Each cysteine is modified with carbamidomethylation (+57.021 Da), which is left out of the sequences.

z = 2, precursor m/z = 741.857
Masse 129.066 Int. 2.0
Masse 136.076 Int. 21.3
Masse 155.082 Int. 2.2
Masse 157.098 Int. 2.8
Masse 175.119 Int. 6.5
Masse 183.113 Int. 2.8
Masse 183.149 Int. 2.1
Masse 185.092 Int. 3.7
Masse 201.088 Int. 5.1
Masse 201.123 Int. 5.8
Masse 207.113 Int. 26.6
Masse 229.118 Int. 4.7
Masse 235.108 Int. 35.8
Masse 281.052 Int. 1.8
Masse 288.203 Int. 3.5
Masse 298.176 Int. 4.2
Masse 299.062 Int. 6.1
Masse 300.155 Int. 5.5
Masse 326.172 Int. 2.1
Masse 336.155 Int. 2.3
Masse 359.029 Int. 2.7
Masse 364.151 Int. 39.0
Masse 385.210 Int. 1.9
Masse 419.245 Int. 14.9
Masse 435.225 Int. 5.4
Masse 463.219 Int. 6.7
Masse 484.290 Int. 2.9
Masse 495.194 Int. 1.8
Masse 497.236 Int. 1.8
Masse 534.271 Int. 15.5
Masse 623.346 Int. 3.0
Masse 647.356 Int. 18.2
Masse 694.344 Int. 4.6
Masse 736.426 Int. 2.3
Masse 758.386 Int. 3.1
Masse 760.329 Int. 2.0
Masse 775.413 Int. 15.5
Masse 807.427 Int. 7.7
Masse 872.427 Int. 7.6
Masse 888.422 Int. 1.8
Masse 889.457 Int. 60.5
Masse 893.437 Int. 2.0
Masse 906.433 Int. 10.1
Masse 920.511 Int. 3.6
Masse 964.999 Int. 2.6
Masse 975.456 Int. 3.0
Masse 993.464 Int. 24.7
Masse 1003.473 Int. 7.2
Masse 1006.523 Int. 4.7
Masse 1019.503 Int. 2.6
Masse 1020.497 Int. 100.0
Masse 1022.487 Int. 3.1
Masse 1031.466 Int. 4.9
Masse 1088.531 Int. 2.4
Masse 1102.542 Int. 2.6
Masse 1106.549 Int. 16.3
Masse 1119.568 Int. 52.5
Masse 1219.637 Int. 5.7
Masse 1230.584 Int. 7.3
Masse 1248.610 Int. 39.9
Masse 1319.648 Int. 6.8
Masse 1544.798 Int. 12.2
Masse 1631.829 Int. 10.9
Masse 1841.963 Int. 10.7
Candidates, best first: {"YAEVMNQLDMLR": 0.99}
Modifications: none
Residues whose order the peaks leave open: none
Ion assignments:
y8: 1020.497
y7: 889.457
y9: 1119.568
y10: 1248.610
b3: 364.151
b2: 235.108
a2: 207.113
Imm-Y: 136.076
y5: 647.356
y4: 534.271
y6: 775.413
y3: 419.245
y7-NH3: 872.427
y8-NH3: 1003.473
y11: 1319.648
b4: 463.219
y1: 175.119
internal EV-CO: 201.123
internal AEV: 300.155
a4: 435.225
internal AE: 201.088
internal EV: 229.118
y2: 288.203
y6-NH3: 758.386
y9-NH3: 1102.542
a3: 336.155

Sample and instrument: The study's record names Spodoptera frugiperda and Trichoplusia ni. Recorded for this sample: strain: High Five; material: cells; extract: tryptic peptides, high pH reversed-phase prefractionated; method: MaxQuant Andromeda peak list, HCD FTMS. Proteins were cut into peptides with trypsin. Fragment peaks have been charge-reduced to 1+ wherever their charge could be determined.